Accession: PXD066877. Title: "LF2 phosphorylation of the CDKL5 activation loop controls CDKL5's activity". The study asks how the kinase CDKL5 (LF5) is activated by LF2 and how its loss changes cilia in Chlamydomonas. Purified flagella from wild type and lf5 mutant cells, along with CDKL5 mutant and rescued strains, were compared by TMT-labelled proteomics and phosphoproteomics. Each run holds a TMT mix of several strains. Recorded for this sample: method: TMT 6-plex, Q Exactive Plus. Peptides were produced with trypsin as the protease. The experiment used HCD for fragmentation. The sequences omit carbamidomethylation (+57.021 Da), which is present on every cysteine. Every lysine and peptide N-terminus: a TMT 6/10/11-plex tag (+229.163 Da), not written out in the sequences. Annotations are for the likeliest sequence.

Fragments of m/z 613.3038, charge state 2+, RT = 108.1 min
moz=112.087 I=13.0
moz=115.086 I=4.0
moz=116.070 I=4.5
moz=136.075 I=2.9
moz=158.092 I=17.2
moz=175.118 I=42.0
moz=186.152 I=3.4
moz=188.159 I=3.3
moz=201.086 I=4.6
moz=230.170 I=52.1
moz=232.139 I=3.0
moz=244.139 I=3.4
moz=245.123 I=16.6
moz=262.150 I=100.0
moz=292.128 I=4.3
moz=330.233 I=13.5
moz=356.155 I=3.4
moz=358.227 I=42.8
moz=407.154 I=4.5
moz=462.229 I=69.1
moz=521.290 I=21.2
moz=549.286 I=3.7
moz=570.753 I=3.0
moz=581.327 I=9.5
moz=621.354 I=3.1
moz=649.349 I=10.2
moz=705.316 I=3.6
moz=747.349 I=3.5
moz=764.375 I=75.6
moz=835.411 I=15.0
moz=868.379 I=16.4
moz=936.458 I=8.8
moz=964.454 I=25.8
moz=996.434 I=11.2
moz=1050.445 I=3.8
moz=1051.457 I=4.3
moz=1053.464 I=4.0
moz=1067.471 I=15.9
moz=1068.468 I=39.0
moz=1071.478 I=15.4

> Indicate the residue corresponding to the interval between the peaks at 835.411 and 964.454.
The residue mass of glutamate (E) is 129.043, which matches the gap of 129.043.

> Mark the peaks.
175.118 y1+ +R, 262.150 y2+ +S, 462.229 y4+ +AE, 705.316 y6+ +QD, 868.379 y7+ +Y, 358.227 b1+ +Q, 521.290 b2+ +Y, 649.349 b3+ +Q, 764.375 b4+ +D, 835.411 b5+ +A, 964.454 b6+ +E, 158.092 y1-NH3+, 244.139 y2-H2O+, 245.123 y2-NH3+, 747.349 b4-NH3+, 330.233 a1+, 621.354 a3+, 936.458 a6+, 201.086 AE internal, 292.128 YQ internal, 407.154 YQD internal, 112.087 R-NH3 immonium, 136.075 Y immonium, 230.170 intact tag

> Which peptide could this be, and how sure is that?
QYQDAESR, 0.99

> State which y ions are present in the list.
y1, y2, y4, y6 and y7.

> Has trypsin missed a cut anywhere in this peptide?
There are none.